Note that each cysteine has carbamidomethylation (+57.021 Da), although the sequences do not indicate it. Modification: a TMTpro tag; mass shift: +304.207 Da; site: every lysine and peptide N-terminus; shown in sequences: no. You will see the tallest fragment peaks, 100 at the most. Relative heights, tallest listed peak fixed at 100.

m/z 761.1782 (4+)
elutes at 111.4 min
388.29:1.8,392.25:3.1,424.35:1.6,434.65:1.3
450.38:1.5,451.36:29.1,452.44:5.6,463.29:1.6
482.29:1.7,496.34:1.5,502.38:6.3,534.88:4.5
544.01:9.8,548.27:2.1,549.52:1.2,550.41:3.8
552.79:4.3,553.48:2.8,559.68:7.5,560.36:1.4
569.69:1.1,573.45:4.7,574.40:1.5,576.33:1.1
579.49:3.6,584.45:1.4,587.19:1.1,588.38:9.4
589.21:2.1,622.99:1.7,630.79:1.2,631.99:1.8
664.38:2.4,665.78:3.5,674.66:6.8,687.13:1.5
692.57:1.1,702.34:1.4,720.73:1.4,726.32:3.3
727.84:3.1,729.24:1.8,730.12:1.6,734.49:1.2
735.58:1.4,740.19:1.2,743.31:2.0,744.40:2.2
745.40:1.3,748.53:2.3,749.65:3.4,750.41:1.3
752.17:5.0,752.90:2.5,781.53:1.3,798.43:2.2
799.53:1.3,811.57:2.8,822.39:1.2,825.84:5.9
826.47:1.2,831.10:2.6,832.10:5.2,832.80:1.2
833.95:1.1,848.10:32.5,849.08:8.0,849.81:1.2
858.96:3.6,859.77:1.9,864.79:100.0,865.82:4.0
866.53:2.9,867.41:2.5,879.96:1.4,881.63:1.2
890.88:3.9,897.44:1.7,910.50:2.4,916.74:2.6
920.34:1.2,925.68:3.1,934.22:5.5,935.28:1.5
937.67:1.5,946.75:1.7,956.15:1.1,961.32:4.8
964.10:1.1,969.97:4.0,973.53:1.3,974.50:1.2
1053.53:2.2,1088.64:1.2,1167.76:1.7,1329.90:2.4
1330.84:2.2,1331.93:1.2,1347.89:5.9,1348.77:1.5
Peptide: SPSN[Deamidated]GVGSLASKPVDVASDNVK [90%]
Modifications: deamidation on N4 | Error: -0.8 ppm | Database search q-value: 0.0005 | Residues the ladder does not order: P2-G5, V6-A10, S11-K12, P13-A17, S18-D19
Explained peaks: 864.79 (b(21)+++); 848.10 (b(12)++); 451.36 (y(1)+); 544.01 (b(9)-H2O++); 588.38 (b(10)++ or y(11)-H2O+++); 1347.89 (y(10)+); 452.44 (y(1)+ 13C); 934.22 (y(12)++); 550.41 (y(2)+); 392.25 (b(1)+); 866.53 (y(5)+); 664.38 (y(3)+); 748.53 (b(5)+); 1348.77 (y(10)+ 13C)

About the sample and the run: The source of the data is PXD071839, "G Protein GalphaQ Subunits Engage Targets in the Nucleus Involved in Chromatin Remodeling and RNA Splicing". Taxonomy: Homo sapiens. The sample: strain: HEK293A; material: cells; extract: streptavidin pulldown of biotinylated proteins; multiplexed conditions: Galphaq(Q209L)-TurboID, Galphaq(wild type)-TurboID, TurboID-CaaX control. Proteins were digested with trypsin. The instrument in this experiment was Orbitrap Fusion; ions were fragmented by CID. The fragment scans are low resolution (about ±0.5 m/z).